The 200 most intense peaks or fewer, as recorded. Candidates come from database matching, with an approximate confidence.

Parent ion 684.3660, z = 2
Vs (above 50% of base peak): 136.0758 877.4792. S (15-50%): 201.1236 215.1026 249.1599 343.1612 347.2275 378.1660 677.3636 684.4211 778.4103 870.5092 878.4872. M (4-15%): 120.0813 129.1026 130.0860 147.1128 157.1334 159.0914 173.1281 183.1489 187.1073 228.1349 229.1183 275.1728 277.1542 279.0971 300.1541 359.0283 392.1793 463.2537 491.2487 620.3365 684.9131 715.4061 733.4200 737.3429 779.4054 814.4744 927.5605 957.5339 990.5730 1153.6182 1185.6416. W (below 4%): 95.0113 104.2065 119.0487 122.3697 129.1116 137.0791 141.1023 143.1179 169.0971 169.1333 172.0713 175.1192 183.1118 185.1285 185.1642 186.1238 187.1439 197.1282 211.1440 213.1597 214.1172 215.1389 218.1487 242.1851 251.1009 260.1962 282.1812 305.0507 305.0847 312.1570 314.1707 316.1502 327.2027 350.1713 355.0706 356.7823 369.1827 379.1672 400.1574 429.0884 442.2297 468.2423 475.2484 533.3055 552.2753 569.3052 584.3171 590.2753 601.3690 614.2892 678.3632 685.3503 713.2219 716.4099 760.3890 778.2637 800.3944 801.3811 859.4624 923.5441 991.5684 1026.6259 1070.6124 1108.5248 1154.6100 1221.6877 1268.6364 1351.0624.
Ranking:
1. VDYIVTGSWSLK | confident
Mods: none
Chemical formula: C64H98N14O19
Calculated mass: 1366.7133 Da
Stretches of unproven order: none
Annotated peaks:
129.1026	y1-H2O
130.0860	y1-NH3
136.0758	immonium Y
137.0791	immonium Y 13C
147.1128	y1
159.0914	immonium W
173.1281	int. VT-CO
183.1118	int. VT-H2O
185.1642	int. IV-CO
187.1073	a2
201.1236	int. VT
213.1597	int. IV
215.1026	b2
242.1851	y2-H2O
249.1599	int. YI-CO
251.1009	int. DY-CO
260.1962	y2
277.1542	int. YI
279.0971	int. DY
347.2275	y3
350.1713	a3
378.1660	b3
379.1672	b3 13C
392.1793	int. DYI
463.2537	a4
491.2487	b4
533.3055	y4
620.3365	y5
677.3636	y6
678.3632	y6 13C
760.3890	y7-H2O
778.4103	y7
859.4624	y8-H2O
877.4792	y8
878.4872	y8 13C
990.5730	y9
991.5684	y9 13C
1108.5248	b10
1153.6182	y10
1268.6364	y11

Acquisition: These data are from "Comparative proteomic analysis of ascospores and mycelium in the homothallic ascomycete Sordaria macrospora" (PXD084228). Material from Sordaria macrospora was analysed. The study compares the proteomes of wild-type Sordaria macrospora sexual spores (ascospores) and vegetative mycelium to understand spore stress resistance. Three biological replicates per stage were analysed by label-free quantitative LC-MS after gel fractionation of each sample. The peptides come from proteins digested with trypsin. Acquisition details: instrument Q Exactive HF, fragmentation HCD.